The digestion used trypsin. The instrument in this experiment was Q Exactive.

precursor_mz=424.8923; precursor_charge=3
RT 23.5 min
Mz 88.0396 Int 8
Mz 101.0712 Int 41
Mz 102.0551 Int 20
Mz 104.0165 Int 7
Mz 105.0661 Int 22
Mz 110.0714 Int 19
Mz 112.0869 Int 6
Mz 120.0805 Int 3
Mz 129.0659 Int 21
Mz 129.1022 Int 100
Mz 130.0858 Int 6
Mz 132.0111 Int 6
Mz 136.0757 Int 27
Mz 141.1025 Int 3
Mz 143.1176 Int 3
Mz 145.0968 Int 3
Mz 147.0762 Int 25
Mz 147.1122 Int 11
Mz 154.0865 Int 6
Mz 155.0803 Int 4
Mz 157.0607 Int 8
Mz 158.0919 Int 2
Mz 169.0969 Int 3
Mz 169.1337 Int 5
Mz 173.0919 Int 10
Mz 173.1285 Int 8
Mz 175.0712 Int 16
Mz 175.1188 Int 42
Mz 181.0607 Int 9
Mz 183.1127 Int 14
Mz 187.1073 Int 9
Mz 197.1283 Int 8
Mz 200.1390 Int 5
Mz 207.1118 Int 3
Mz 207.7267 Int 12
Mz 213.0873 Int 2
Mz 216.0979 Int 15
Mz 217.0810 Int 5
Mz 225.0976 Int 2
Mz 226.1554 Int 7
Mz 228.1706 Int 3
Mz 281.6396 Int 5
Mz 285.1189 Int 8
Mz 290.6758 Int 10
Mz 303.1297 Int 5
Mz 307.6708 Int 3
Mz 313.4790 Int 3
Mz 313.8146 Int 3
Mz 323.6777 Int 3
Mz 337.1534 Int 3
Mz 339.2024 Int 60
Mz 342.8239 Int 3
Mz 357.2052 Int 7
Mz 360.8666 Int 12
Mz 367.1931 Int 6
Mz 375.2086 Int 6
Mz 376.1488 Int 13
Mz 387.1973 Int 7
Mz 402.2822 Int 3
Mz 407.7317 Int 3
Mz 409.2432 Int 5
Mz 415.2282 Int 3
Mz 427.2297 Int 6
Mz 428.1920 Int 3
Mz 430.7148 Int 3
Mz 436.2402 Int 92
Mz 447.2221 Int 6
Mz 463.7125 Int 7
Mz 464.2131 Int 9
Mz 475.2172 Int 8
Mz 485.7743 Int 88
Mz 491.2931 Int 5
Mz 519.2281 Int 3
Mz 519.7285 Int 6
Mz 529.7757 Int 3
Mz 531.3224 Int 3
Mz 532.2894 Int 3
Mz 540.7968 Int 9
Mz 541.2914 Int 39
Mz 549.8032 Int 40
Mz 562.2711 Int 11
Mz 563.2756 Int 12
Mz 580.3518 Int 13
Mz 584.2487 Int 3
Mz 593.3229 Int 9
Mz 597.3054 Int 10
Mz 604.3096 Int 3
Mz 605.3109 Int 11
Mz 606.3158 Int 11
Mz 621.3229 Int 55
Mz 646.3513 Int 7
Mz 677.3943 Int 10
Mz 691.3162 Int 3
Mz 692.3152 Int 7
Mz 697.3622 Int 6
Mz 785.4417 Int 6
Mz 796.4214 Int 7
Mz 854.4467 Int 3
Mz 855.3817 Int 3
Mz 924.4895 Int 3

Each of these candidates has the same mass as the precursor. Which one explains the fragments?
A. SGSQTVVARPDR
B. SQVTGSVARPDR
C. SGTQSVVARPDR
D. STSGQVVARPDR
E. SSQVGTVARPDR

SSQVGTVARPDR (E). The matched b and y ions number 5 for A, 6 for B, 5 for C, 5 for D and 11 for E.

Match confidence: 0.99
Fragment assignments:
- y8++, 436.2402
- y9++, 485.7743
- y1, 175.1188
- imm. Q, 101.0712
- y10++, 549.8032
- y10-NH3++, 541.2914
- a2, 147.0762
- b2, 175.0712
- y5-NH3, 597.3054
- y11++, 593.3229
- y10-H2O++, 540.7968
- b3-H2O, 285.1189
- b2-H2O, 157.0607
- imm. D, 88.0396
- y3, 387.1973
- y6++, 357.2052
- imm. R-NH3, 112.0869
- b3, 303.1297
- y7++, 407.7317
- y5++, 307.6708
- y8-NH3, 854.4467
- y1-NH3, 158.0919